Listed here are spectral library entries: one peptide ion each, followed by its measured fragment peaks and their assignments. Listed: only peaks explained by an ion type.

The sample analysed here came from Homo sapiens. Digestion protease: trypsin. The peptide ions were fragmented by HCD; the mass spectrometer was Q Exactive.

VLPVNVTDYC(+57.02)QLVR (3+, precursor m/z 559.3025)
133.043 58 Imm-C(cam)
136.076 88 Imm-Y
169.133 49 internal-PV-CO
175.119 43 y1
185.165 100 a2
197.128 18 internal-PV
213.159 35 b2
274.189 35 y2
311.172 57 internal-PVN
338.184 14 y5 2+
387.271 39 y3
410.239 21 internal-PVNV
515.330 75 y4
526.275 48 y13 3+
626.316 37 internal-PVNVTD
675.363 67 y5
838.426 40 y6
953.456 51 y7
1054.505 52 y8
1267.612 44 y10
Match probability: 0.99

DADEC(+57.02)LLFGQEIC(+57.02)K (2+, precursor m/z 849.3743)
130.085 11 y1-NH3
133.042 14 Imm-C(cam)
147.112 12 y1
159.075 27 a2
169.059 7 b2-H2O
186.087 11 internal-GQ
187.070 34 b2
245.075 35 internal-DE
246.126 20 internal-C(+57.02)L-CO
258.107 8 internal-QE
272.068 10 internal-EC(+57.02)-H2O
274.120 25 internal-C(+57.02)L
284.085 7 b3-H2O
289.131 14 y2-H2O
290.079 13 internal-EC(+57.02)
290.115 7 y2-NH3
302.096 37 b3
307.141 100 y2
315.127 23 internal-GQE
333.152 8 internal-FGQ
387.094 9 internal-DEC(+57.02)-H2O
387.203 11 internal-C(+57.02)LL
405.105 23 internal-DEC(+57.02)
420.224 40 y3
428.210 10 internal-GQEI
431.138 17 b4
446.238 6 internal-LFGQ
462.193 15 internal-FGQE
518.190 6 internal-DEC(+57.02)L
531.258 9 y4-H2O
549.267 27 y4
573.159 6 b5-H2O
591.167 9 b5
677.327 8 y5
704.248 11 b6
734.345 93 y6
881.412 99 y7
994.496 55 y8
1107.570 28 y9
1267.604 13 y10
Match probability: 0.99

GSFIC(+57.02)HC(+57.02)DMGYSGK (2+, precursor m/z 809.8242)
130.086 21 y1-NH3
133.043 6 Imm-C(cam)
136.076 27 Imm-Y
147.113 26 y1
186.123 17 y2-H2O
187.108 6 y2-NH3
204.134 50 y2
270.101 6 internal-C(+57.02)H-CO
273.155 7 y3-H2O
274.118 100 b3-H2O
291.166 80 y3
292.128 30 b3
298.096 27 internal-C(+57.02)H
377.217 14 a4
405.213 12 b4
413.123 11 internal-HC(+57.02)D
454.229 15 y4
458.124 7 internal-C(+57.02)HC(+57.02)
511.250 26 y5
527.707 20 y9 2+
544.161 6 internal-HC(+57.02)DM
573.152 18 internal-C(+57.02)HC(+57.02)D
598.718 7 y10-H2O 2+
599.208 12 y10-NH3 2+
607.722 28 y10 2+
642.291 47 y6
664.264 10 y11 2+
674.308 11 a6
702.302 15 b6
737.800 8 y12 2+
757.318 26 y7
800.820 9 precursor-H2O 2+
862.333 8 b7
900.322 5 y8-NH3
917.347 53 y8
977.359 22 b8
1036.391 8 y9-H2O
1037.373 6 y9-NH3
1054.406 57 y9
1108.395 13 b9
1165.421 27 b10
1196.433 9 y10-H2O
1197.414 15 y10-NH3
1214.436 59 y10
1327.520 12 y11
1397.501 6 b12-H2O
1415.518 5 b12
Match probability: 0.99

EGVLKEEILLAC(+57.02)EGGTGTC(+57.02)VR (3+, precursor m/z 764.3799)
133.042 12 Imm-C(cam)
175.118 17 y1
185.164 9 internal-VL-CO
187.070 5 b2
199.179 4 internal-IL-CO
213.158 6 internal-VL
227.174 7 internal-IL
232.074 9 internal-AC(+57.02)
262.084 8 internal-TC(+57.02)
274.185 6 y2
286.135 6 b3
290.079 12 internal-C(+57.02)E
347.100 7 internal-C(+57.02)EG
361.116 4 internal-AC(+57.02)E
381.212 4 b4-H2O
417.189 4 y3-NH3
434.215 10 y3
500.270 8 internal-LKEE
527.315 4 b5
535.262 8 y4
592.283 37 y5
598.346 4 b11 2+
638.347 5 b6-H2O
656.358 5 b6
693.328 17 y6
750.351 29 y7
767.390 6 b7-H2O
785.404 20 b7
789.362 14 y8-H2O
807.372 100 y8
880.471 12 b8-H2O
898.482 29 b8
918.402 15 y9-H2O
936.413 40 y9
993.555 14 b9-H2O
1011.565 32 b9
1078.439 6 y10-H2O
1096.442 33 y10
1124.644 5 b10
1149.466 4 y11-H2O
1167.481 19 y11
1195.690 5 b11
1280.562 3 y12
Match probability: 0.99

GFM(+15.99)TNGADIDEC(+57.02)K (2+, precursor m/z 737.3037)
130.086 6 y1-NH3
133.043 6 Imm-C(cam)
147.112 12 y1
177.103 52 a2
205.097 45 b2
221.095 12 internal-M(+15.99)T-CO
231.079 14 internal-M(+15.99)T-H2O
249.090 26 internal-M(+15.99)T
288.135 14 b3-CH4SO
295.112 4 internal-FM(+15.99)
307.144 76 y2
334.120 4 b3-H2O
352.133 41 b3
418.177 31 y3-H2O
435.169 4 b4-H2O
436.187 34 y3
453.185 4 b4
551.214 81 y4
606.230 4 b6-H2O
607.223 5 b6-NH3
624.246 3 b6
626.254 11 y11-H2O 2+
626.747 5 y11-NH3 2+
664.299 53 y5
705.305 6 precursor-CH4SO 2+
779.326 66 y6
850.360 28 y7
907.385 100 y8
1004.404 16 y9-NH3
1021.426 62 y9
1105.446 18 y10-NH3
1122.473 89 y10
1205.513 6 y11-CH4SO
1269.515 6 y11
Match probability: 0.99

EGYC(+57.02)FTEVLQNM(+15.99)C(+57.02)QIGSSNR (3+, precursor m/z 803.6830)
133.043 13 Imm-C(cam)
136.076 21 Imm-Y
175.119 6 y1
187.072 4 b2
231.096 4 internal-TE
242.150 7 internal-LQ
262.086 7 internal-NM(+15.99)
289.096 5 internal-C(+57.02)Q
289.162 6 y2
308.106 4 internal-C(+57.02)F
330.167 6 internal-TEV
350.131 4 b3
376.194 15 y3
390.144 4 internal-QNM(+15.99)
391.142 4 internal-C(+57.02)FT-H2O
409.153 4 internal-C(+57.02)FT
436.132 4 internal-M(+15.99)C(+57.02)Q
463.226 17 y4
492.154 8 b4-H2O
503.226 9 y5-NH3
510.164 4 b4
520.248 100 y5
550.174 6 internal-QNM(+15.99)C(+57.02)
591.755 4 y10 2+
629.242 4 a5
633.332 43 y6
639.218 4 b5-H2O
646.777 9 y11-H2O 2+
655.786 4 y11 2+
657.234 4 b5
712.331 5 y12 2+
740.268 8 b6-H2O
744.362 6 y7-NH3
761.391 21 y7
869.313 9 b7-H2O
887.326 8 b7
904.395 5 y8-NH3
921.422 30 y8
968.383 8 b8-H2O
986.391 15 b8
1004.461 6 y9-CH4SO
1068.456 10 y9
1099.483 5 b9
1118.503 13 y10-CH4SO
1165.476 4 y10-NH3
1182.498 18 y10
1246.556 5 y11-CH4SO
1293.539 4 y11-NH3
1310.557 6 y11
Match probability: 0.99